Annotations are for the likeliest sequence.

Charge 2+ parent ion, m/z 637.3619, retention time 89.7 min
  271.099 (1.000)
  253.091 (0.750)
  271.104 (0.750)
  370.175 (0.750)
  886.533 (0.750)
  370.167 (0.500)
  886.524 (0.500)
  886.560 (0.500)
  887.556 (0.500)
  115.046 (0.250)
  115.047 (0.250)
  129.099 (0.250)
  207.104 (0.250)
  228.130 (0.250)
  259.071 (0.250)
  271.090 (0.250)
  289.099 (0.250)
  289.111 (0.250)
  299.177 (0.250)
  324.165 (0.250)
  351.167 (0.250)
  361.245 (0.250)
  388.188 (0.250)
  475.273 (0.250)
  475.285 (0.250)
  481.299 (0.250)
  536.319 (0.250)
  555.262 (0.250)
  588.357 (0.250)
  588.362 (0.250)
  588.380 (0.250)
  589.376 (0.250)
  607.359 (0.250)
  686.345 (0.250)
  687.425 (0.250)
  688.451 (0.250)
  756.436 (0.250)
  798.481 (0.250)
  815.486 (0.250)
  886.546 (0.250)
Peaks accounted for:
ion	m/z
y3 +TLK	361.25
y4 +N	475.29
y5 +L	588.38
y7 +QV	815.49
y8 +A	886.53
b3 +[+43.0058]-ASS	289.11
b4 +V	388.19
b7 +AQV	686.35
y7-NH3	798.48
b3-H2O	271.10
b4-H2O	370.18
Peptide call: [+43.0058]-ASSVAQVLNTLK
Assignment confidence: 0.85
Elemental formula: C54H96N16O19
Monoisotopic mass: 1272.7038 Da
Error: +4.3 ppm
Bond coverage: 6 of 11
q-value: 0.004
Source protein: ATP synthase subunit alpha, chloroplastic (atpA, P26526)
Protein's organism: Chlamydomonas reinhardtii
Precursor neutral mass: 1272.709 Da
Residues the ladder does not order: A1-S3, Q6-V7, T10-K12

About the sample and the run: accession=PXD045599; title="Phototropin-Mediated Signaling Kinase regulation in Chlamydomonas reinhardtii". This one is from Chlamydomonas reinhardtii. The digesting enzyme was trypsin. Measured on TripleTOF 5600.